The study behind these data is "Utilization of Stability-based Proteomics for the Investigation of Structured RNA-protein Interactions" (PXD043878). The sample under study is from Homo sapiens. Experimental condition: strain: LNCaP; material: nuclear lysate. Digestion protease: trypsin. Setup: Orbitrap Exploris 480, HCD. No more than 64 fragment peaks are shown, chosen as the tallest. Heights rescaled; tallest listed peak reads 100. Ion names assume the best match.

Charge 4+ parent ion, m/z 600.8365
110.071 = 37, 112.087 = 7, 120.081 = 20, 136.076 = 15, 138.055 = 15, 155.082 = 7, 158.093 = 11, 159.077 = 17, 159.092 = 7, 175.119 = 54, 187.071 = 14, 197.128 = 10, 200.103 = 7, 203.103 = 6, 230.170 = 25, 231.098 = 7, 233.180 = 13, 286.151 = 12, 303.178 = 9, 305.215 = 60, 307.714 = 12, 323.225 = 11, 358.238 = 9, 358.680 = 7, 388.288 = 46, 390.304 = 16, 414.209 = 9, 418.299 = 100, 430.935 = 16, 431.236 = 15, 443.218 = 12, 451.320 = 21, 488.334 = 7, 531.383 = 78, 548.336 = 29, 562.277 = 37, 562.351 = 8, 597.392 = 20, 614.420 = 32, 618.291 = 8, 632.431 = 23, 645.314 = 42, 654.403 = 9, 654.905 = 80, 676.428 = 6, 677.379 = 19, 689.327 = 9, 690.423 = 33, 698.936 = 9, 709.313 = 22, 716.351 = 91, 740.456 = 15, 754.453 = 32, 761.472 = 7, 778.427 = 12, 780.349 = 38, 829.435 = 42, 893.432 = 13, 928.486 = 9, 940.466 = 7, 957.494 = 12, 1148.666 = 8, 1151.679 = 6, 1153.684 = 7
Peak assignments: 175.119 y1 +R, 303.178 y2 +Q, 431.236 y3 +Q, 562.277 y4 +M, 709.313 y5 +M[Oxidation], 780.349 y6 +A, 893.432 y7 +I, 418.299 b1 +[TMTpro]-L, 531.383 b2 +L, 632.431 b3 +T, 761.472 b4 +E, 597.392 b5++ +K[TMTpro], 654.905 b6++ +D, 690.423 b7++ +A, 754.453 b8++ +Q, 158.093 y1-NH3, 286.151 y2-NH3, 414.209 y3-NH3, 645.314 y5-CH4SO, 716.351 y6-CH4SO, 829.435 y7-CH4SO, 957.494 y8-CH4SO, 614.420 b3-H2O, 390.304 a1, 159.077 int. DA-CO, 187.071 int. DA, 200.103 int. AQ, 203.103 int. TE-CO, 231.098 int. TE, 548.336 int. K[TMTpro]D, 562.351 int. EK[TMTpro], 677.379 int. EK[TMTpro]D, 778.427 int. TEK[TMTpro]D, 112.087 imm. R-NH3, 305.215 intact tag
Peptide: [TMTpro]-LLTEK[TMTpro]DAQIAM[Oxidation]MQQR, probability 0.95
PTMs: a TMTpro tag on the N-terminus, a TMTpro tag on K5 and oxidation on M11; Chemical formula: C90[13C]14H180N24[15N]4O31S2; Monoisotopic mass: 2399.3162 Da; Cleavages seen: 14 of 14; Protein's organism: Homo sapiens; Measured neutral mass: 2399.317 Da